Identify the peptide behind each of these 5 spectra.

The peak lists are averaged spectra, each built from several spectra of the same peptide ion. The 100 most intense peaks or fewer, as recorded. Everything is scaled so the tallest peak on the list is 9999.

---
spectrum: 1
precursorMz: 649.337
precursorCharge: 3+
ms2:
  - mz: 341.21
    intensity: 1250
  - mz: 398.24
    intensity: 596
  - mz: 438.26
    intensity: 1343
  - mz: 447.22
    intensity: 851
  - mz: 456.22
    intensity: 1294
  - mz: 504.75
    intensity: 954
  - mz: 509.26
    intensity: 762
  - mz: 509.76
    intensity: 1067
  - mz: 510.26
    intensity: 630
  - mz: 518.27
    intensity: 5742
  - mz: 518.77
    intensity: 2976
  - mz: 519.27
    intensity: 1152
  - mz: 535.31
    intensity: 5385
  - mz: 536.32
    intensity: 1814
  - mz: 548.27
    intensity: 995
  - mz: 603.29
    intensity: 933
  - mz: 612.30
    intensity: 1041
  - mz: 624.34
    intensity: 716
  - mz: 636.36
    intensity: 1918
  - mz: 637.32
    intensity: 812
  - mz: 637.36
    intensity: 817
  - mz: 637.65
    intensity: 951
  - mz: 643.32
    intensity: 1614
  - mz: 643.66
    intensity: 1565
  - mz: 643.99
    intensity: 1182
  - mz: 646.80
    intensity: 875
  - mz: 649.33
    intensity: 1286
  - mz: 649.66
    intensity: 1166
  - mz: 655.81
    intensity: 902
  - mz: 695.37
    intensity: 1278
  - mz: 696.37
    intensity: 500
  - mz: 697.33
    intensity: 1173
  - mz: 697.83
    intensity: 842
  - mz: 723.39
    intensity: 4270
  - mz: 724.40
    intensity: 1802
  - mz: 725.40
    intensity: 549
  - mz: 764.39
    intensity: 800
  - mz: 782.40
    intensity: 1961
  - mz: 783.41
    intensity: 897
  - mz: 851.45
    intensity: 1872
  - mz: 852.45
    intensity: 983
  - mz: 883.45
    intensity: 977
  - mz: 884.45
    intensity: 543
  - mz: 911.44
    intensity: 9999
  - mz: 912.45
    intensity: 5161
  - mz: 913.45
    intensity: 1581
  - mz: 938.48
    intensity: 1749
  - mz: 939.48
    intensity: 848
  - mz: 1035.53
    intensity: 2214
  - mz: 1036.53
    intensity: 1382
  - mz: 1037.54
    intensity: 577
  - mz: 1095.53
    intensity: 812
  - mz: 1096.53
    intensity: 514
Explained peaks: y3+ +PPK 341.21 | y4+ +P 438.26 | y5+ +P 535.31 | y6+ +T 636.36 | y7+ +S 723.39 | y8+ +Q 851.45 | y9+ +S 938.48 | y10+ +P 1035.53 | y10++ 518.27 | b3+ +IQR 398.24 | b5+ +PE 624.34 | b6+ +A 695.37 | b7+ +S 782.40 | b8+ +E 911.44 | b8++ 456.22 | b9++ +P 504.75 | b10+ +S 1095.53 | b10++ 548.27 | b11++ +Q 612.30 | b12++ +S 655.81 | y10-H2O++ 509.26 | y10-NH3++ 509.76 | b7-H2O+ 764.39 | b8-H2O++ 447.22 | b11-H2O++ 603.29 | b12-H2O++ 646.80 | b13-H2O++ 697.33 | a8+ 883.45 | p-H2O+++ 643.32 | p+++ 649.33 | y10-NH3++ M+1 510.26 | y10++ M+1 518.77 | y10++ M+2 519.27 | y5+ M+1 536.32 | y6+ M+1 637.36 | p-H2O+++ M+1 643.66 | p-H2O+++ M+2 643.99 | p+++ M+1 649.66 | b6+ M+1 696.37 | b13-H2O++ M+1 697.83 | y7+ M+1 724.40 | y7+ M+2 725.40 | b7+ M+1 783.41 | y8+ M+1 852.45 | a8+ M+1 884.45 | b8+ M+1 912.45 | b8+ M+2 913.45 | y9+ M+1 939.48 | y10+ M+1 1036.53 | y10+ M+2 1037.54 | b10+ M+1 1096.53
Matches:
* IQRPEASEPSQSTPPPPK	secure, 99%
Backbone bonds with an ion: 12 of 17 | Order not fixed by the main ion series: I1-R3, P4-E5, P16-K18

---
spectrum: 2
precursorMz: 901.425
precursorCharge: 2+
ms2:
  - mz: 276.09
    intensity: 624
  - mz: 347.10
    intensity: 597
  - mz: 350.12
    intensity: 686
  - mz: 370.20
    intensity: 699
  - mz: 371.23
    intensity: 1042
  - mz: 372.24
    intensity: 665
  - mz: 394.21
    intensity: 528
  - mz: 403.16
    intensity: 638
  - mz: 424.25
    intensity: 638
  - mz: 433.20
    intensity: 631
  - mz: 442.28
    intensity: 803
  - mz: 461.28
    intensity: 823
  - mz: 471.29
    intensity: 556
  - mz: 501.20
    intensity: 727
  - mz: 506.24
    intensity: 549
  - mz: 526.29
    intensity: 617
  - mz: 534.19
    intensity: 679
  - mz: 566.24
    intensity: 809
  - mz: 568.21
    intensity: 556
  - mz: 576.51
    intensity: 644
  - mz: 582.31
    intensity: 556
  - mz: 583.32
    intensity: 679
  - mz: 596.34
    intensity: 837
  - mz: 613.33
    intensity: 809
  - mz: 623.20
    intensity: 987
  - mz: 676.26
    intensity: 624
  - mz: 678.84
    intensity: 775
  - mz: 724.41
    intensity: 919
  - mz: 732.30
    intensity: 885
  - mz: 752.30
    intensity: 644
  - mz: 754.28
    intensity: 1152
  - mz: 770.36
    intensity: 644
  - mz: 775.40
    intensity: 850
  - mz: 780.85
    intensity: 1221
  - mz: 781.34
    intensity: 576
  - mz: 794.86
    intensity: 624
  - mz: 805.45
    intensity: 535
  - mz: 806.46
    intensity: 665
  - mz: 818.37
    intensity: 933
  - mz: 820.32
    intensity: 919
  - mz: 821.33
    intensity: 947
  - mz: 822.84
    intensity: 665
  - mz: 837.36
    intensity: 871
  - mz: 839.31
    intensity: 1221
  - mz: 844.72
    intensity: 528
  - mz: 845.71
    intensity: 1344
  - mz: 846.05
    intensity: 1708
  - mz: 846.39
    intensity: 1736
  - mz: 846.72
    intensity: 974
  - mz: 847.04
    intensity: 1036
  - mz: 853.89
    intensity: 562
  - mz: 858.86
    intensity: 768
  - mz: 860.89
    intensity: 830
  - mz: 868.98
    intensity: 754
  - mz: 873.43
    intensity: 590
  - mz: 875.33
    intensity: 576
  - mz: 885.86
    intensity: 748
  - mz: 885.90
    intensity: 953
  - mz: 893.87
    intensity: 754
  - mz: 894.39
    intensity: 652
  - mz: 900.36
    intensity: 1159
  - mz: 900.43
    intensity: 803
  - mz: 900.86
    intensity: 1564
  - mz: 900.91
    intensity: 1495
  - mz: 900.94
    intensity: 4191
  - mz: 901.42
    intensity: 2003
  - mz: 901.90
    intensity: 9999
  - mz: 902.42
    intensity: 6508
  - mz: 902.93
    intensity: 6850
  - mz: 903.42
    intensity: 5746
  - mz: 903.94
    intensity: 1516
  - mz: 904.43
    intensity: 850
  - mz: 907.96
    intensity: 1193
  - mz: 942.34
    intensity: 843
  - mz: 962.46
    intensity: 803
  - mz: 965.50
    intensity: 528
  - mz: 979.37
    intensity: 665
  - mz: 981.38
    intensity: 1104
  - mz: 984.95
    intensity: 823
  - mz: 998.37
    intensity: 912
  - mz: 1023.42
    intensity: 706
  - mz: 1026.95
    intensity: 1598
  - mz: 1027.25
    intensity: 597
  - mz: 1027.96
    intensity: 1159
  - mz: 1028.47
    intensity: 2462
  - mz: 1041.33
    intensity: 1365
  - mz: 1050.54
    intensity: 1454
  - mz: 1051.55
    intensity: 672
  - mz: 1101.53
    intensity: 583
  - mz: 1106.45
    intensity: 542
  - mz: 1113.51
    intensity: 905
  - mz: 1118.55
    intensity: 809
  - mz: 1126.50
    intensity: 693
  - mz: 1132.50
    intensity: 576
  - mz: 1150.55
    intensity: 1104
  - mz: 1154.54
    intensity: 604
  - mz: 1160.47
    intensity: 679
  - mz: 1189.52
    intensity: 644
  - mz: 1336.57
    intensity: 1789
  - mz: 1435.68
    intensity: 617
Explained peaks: y3+ +PVR 371.23 | y4+ +A 442.28 | y7+ +YSL 805.45 | y10+ +SSA 1050.54 | b3+ +LEC(cam) 403.16 | b6+ +EGY 752.30 | b7+ +S 839.31 | b10+ +SAY 1160.47 | b7-H2O+ 821.33 | b9-H2O+ 979.37 | p++ 901.42 | y10+ M+1 1051.55
Matches:
* LEC(cam)EGYSSAYSLAPVR	probable, 90%
Backbone bonds with an ion: 7 of 15 | Order not fixed by the main ion series: L1-C3, E4-Y6, S8-A9, S11-L12, P14-R16

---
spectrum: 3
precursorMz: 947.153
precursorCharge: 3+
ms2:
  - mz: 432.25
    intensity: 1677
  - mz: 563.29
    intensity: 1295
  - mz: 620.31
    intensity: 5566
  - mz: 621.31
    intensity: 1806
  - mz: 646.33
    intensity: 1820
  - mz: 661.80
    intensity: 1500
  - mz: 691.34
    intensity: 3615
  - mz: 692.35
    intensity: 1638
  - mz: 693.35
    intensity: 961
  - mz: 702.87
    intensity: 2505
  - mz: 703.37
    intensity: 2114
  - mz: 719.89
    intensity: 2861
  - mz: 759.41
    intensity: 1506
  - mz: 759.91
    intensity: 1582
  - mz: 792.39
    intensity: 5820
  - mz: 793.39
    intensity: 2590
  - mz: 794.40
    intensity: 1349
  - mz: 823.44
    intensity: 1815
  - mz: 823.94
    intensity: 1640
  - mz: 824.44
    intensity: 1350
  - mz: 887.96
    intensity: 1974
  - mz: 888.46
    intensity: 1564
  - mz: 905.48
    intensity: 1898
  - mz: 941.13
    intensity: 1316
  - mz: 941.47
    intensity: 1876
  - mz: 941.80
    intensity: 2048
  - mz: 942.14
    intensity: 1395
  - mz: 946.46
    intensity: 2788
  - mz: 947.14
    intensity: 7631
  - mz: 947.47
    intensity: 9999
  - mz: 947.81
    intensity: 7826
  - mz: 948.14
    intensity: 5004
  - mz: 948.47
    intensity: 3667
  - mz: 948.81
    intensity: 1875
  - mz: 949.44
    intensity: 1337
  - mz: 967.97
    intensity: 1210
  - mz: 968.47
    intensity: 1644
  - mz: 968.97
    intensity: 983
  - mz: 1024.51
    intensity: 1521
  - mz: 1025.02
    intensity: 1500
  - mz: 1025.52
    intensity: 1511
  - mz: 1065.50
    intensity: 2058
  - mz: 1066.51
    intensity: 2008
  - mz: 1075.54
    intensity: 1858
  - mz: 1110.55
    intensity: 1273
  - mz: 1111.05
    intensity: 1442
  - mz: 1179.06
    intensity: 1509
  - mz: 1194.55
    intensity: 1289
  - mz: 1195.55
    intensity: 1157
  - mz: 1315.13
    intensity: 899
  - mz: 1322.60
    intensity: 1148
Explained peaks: y4+ 432.25 | y5+ +M 563.29 | y6+ +G 620.31 | y7+ +A 691.34 | y8+ +T 792.39 | y9+ +L 905.48 | y10+ +C(cam) 1065.50 | y11+ +E 1194.55 | y12+ +Q 1322.60 | y12++ 661.80 | b13++ 646.33 | b14++ +I 702.87 | b15++ +I 759.41 | b16++ +Q 823.44 | b17++ +E 887.96 | b18++ +C(cam) 967.97 | b19++ +L 1024.51 | b21++ +TA 1110.55 | p-H2O+++ 941.13 | p+++ 947.14 | y6+ M+1 621.31 | y7+ M+1 692.35 | y7+ M+2 693.35 | b14++ M+1 703.37 | b15++ M+1 759.91 | y8+ M+1 793.39 | y8+ M+2 794.40 | b16++ M+1 823.94 | b16++ M+2 824.44 | b17++ M+1 888.46 | p-H2O+++ M+1 941.47 | p-H2O+++ M+2 941.80 | p-H2O+++ M+3 942.14 | p+++ M+1 947.47 | p+++ M+2 947.81 | p+++ M+3 948.14 | b18++ M+1 968.47 | b18++ M+2 968.97 | b19++ M+1 1025.02 | b19++ M+2 1025.52 | y10+ M+1 1066.51 | b21++ M+1 1111.05 | y11+ M+1 1195.55
Matches:
* IVGTLGPNSHSVEIIQEC(cam)LTAGMSVAR	probable, 90%
Backbone bonds with an ion: 11 of 26 | Order not fixed by the main ion series: I1-E13, S24-R27

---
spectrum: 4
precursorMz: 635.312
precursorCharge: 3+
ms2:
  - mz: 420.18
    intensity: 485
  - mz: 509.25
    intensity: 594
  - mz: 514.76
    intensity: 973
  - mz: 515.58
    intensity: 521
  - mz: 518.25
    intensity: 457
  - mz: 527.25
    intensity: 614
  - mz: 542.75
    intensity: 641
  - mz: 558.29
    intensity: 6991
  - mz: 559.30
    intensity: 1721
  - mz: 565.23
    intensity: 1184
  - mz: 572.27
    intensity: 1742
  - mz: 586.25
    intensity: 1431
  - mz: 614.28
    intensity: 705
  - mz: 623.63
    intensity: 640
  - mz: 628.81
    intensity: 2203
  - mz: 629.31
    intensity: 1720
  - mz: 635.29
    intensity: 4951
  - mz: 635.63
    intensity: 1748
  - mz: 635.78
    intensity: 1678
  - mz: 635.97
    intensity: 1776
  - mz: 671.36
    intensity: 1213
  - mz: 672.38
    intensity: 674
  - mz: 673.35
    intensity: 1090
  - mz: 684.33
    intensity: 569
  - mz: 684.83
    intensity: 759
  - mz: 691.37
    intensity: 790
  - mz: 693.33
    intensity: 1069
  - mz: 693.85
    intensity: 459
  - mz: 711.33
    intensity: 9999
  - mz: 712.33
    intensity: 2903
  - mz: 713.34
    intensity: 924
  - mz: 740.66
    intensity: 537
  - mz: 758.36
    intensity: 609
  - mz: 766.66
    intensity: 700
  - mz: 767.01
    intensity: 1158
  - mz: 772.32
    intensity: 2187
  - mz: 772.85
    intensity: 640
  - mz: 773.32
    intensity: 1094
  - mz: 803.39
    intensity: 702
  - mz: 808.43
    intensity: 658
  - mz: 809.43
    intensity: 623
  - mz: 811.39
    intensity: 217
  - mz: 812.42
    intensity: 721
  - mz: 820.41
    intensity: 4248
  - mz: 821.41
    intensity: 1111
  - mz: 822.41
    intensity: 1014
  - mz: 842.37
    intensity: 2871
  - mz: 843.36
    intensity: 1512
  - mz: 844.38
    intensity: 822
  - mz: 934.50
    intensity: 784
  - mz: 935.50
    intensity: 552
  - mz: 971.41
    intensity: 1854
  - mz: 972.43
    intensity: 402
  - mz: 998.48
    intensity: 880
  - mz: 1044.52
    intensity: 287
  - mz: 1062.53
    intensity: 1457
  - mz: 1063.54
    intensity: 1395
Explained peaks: y4+ 527.25 | y5+ +S 614.28 | y6+ +P 711.33 | y7+ +M 842.37 | y8+ +E 971.41 | y9++ +L 542.75 | b6+ 691.37 | b7+ +E 820.41 | b9+ +LE 1062.53 | y6-H2O+ 693.33 | b6-H2O+ 673.35 | b7-NH3+ 803.39 | b9-H2O+ 1044.52 | p+++ 635.29 | PSHQD internal 565.23 | p+++ M+1 635.63 | p+++ M+2 635.97 | y6+ M+1 712.33 | y6+ M+2 713.34 | b7+ M+1 821.41 | b7+ M+2 822.41 | y7+ M+1 843.36 | y7+ M+2 844.38 | y8+ M+1 972.43 | b9+ M+1 1063.54
Matches:
* KNTFLSELEMPSHQDK	probable, 90%
Backbone bonds with an ion: 7 of 15 | Order not fixed by the main ion series: K1-S6, H13-K16

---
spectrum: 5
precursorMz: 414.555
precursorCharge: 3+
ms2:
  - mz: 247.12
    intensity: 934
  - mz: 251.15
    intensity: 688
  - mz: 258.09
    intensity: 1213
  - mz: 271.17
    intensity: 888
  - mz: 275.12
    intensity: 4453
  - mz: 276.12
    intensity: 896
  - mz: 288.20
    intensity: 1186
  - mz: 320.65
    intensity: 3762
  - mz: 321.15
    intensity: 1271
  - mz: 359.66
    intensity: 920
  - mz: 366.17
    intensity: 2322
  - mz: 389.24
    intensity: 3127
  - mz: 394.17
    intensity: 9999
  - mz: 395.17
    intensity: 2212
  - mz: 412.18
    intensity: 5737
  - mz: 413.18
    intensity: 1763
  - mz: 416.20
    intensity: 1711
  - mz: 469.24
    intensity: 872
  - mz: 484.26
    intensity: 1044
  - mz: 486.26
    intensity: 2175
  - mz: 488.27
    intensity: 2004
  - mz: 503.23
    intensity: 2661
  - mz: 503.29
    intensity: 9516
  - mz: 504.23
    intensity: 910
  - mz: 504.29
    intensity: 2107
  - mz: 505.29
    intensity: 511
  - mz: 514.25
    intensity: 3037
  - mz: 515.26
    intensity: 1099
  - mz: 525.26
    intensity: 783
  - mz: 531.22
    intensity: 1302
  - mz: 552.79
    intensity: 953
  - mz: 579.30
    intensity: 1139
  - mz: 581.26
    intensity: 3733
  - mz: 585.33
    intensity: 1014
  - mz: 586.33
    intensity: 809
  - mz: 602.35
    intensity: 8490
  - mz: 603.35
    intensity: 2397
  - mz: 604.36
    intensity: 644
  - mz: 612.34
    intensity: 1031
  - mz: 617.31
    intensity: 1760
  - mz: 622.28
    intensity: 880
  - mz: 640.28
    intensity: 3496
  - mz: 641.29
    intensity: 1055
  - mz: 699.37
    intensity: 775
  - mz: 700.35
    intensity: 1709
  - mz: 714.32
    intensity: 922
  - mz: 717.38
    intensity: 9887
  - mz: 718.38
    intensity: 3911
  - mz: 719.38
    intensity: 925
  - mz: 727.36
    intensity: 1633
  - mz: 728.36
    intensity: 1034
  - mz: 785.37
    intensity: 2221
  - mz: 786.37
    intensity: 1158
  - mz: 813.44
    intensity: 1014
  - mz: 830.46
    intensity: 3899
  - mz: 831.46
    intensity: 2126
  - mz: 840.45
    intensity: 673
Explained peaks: y2+ +LR 288.20 | y3+ +T 389.24 | y4+ +N 503.29 | y5+ +V 602.35 | y6+ +D 717.38 | y7+ +L 830.46 | y8++ +H 484.26 | y9++ +H 552.79 | b2+ +HH 275.12 | b3+ +H 412.18 | b4+ +L 525.26 | b5+ +D 640.28 | b5++ 320.65 | y2-NH3+ 271.17 | y4-NH3+ 486.26 | y5-NH3+ 585.33 | y6-H2O+ 699.37 | y6-NH3+ 700.35 | y7-NH3+ 813.44 | b3-H2O+ 394.17 | b5-H2O+ 622.28 | a2+ 247.12 | HL internal 251.15 | HLD internal 366.17 | HHLD internal 503.23 | b2+ M+1 276.12 | b5++ M+1 321.15 | b3-H2O+ M+1 395.17 | b3+ M+1 413.18 | HHLD internal M+1 504.23 | y4+ M+1 504.29 | y4+ M+2 505.29 | y5-NH3+ M+1 586.33 | y5+ M+1 603.35 | y5+ M+2 604.36 | b5+ M+1 641.29 | y6+ M+1 718.38 | y6+ M+2 719.38 | y7+ M+1 831.46
Matches:
* HHHLDVNTLR	secure, 99%
Backbone bonds with an ion: 8 of 9 | Order not fixed by the main ion series: L9-R10

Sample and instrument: The analysed material came from Zea mays. Fragmented using CID.